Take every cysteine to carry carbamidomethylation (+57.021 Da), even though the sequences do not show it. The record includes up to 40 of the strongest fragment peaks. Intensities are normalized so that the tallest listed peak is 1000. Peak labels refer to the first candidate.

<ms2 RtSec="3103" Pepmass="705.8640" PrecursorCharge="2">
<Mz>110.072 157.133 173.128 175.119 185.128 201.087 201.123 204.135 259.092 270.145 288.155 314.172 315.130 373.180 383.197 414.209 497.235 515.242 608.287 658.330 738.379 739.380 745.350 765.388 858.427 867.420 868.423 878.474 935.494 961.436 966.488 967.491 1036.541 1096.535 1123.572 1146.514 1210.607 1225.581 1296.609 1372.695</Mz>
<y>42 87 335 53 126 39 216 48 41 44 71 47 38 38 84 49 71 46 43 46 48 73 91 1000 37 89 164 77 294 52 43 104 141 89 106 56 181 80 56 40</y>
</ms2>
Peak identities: 765.388: y7; 173.128: a2; 935.494: y9; 201.123: b2; 1210.607: y12; 1036.541: y10; 1123.572: y11; 383.197: y7^2; 878.474: y8; 288.155: b3; 175.119: y1; 515.242: b6-H2O; 270.145: b3-H2O
Likeliest peptide: SLSSTGLPSAYATR (confidence 99%)
Mods: none
Molecular formula: C60H99N17O22
Calculated mass: 1409.7151 Da
Mass error: -1.1 ppm
Cleavages seen: 7 of 13
Precursor neutral mass: 1409.713 Da
Residues whose order the peaks leave open: S1-L2, P8-T13
Apparently also in the isolation window: RGEAPFSTDANLLHTSSEGK/3 at m/z 706.34, with 204.135: y2; 414.209: b4; 608.287: y6; 658.330: b6; 745.350: y7; 858.427: y8; 961.436: b9; 1146.514: b11

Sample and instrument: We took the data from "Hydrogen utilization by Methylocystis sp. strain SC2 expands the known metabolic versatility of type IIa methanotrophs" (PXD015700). Sample species: Methylocystis hydrogenophila. Sample conditions: strain: SC2; material: cells. The digestion used trypsin. Acquired on Q Exactive.